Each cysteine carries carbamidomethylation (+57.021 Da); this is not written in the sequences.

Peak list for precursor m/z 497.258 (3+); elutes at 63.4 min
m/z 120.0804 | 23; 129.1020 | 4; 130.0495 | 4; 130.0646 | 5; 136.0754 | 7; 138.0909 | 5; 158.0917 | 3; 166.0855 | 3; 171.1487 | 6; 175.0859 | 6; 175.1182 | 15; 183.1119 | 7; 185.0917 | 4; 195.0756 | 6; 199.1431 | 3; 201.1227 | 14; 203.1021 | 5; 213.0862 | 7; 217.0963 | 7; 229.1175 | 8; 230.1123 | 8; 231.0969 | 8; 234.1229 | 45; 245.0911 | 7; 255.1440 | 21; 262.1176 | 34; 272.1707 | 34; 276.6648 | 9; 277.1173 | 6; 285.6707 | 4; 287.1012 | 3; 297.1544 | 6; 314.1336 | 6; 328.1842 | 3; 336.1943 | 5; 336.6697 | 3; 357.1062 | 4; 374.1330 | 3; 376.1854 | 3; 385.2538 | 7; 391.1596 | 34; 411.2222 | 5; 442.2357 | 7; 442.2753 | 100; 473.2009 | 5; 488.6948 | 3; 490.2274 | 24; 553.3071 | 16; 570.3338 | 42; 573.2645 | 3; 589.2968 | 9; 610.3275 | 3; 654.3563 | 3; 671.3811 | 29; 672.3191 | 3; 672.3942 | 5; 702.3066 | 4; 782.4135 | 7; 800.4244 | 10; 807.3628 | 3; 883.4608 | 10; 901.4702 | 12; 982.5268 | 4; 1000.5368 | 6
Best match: NFEVVTETQGLPR - secure, 99%
Chemical formula: C65H104N18O22
Calculated mass: 1488.7573 Da
Matched intensity: 85%
Bonds covered: 11 of 12
From protein: A-type ATP synthase subunit I (atpI, A0A060HN12)
Location: 350-362
Protein's organism: Nitrososphaera viennensis
Neutral mass: 1488.752 Da
Fragment assignments:
120.08  imm F
158.09  y1-17
171.15  internal-VV-28
175.12  y1
183.11  internal-VT-18
199.14  internal-VV
201.12  internal-VT
203.10  internal-TE-28
213.09  internal-TE-18
229.12  internal-EV
230.11  internal-TQ
231.10  internal-TE
234.12  a2
245.09  b2-17
255.14  y2-17
262.12  b2
272.17  y2
277.12  internal-FE
285.67  y5^2
328.18  internal-EVV
336.19  y6^2
374.13  b3-17
376.19  internal-FEV
385.25  y3
391.16  b3
442.24  y8-18^2
442.28  y4
473.20  b4-17
490.23  b4
553.31  y5-17
570.33  y5
589.30  b5
654.36  y6-17
671.38  y6
782.41  y7-18
800.42  y7
883.46  y8-18
901.47  y8
982.53  y9-18
1000.54  y9

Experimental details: Sample species: Nitrososphaera viennensis EN76. Membranes from ultracentrifugation, DDM extraction, BN-PAGE; AMO band cut and cross-linked in-gel with DSSO, trypsin digestion; nano-LC (UltiMate 3000 RSLC) on Q Exactive HF-X, with or without FAIMS at CV -40/-55/-70 V. Recorded for this sample: strain: EN76; material: membrane protein complex (ammonia monooxygenase band); treatment: DSSO cross-linking; medium: freshwater medium with ammonium chloride and pyruvate, continuous culture; extract: DDM membrane extract, BN-PAGE band 7. The digest was prepared with trypsin. Dissociation method: HCD.